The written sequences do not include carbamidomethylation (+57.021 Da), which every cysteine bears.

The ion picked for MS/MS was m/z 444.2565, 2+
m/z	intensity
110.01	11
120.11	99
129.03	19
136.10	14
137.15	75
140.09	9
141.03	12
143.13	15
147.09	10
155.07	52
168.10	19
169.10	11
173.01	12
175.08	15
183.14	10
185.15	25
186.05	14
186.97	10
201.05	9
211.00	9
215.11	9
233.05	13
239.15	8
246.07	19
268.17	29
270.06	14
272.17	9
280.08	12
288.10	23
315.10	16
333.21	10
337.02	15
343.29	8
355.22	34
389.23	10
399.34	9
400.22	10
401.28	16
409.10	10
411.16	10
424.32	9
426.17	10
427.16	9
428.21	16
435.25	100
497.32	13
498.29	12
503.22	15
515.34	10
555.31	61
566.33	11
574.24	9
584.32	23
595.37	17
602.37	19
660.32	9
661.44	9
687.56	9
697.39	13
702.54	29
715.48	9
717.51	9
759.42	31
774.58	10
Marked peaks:
435.25	precursor-H2O 2+
120.11	imm. F
137.15	y1-H2O
555.31	y5
155.07	y1
355.22	y3
759.42	y7
702.54	y6
268.17	y2
168.10	b2-H2O
315.10	b3-H2O
428.21	b4-H2O
186.05	b2
333.21	b3
Top hit: QGFISSLK[Label:13C(6)15N(2)]
Assignment confidence: 99%
Could also be: n/a
Chemical formula: C34[13C]6H66N8[15N]2O12 | Precursor error: -2.2 ppm | Matched intensity: 49% | Bonds covered: 6 of 7 | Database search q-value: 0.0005 | Observed mass: 886.498 Da | Order not shown by the fragments: I4-S5

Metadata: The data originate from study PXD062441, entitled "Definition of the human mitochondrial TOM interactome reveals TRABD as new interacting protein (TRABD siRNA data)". Derived from Homo sapiens. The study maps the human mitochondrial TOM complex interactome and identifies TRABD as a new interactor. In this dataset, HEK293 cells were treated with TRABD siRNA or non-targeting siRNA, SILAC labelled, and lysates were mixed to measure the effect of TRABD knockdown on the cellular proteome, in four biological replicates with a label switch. Conditions of this sample: strain: HEK293 Flp-In T-REx; material: whole cell lysate; medium: SILAC DMEM high glucose with 10% dialyzed FBS; time: 72 h after siRNA transfection; silac mix: TRABD siRNA versus non-targeting siRNA. Proteins were digested with trypsin. Recorded with HCD fragmentation (instrument: Orbitrap Ascend). The fragment scans are low resolution (about ±0.5 m/z).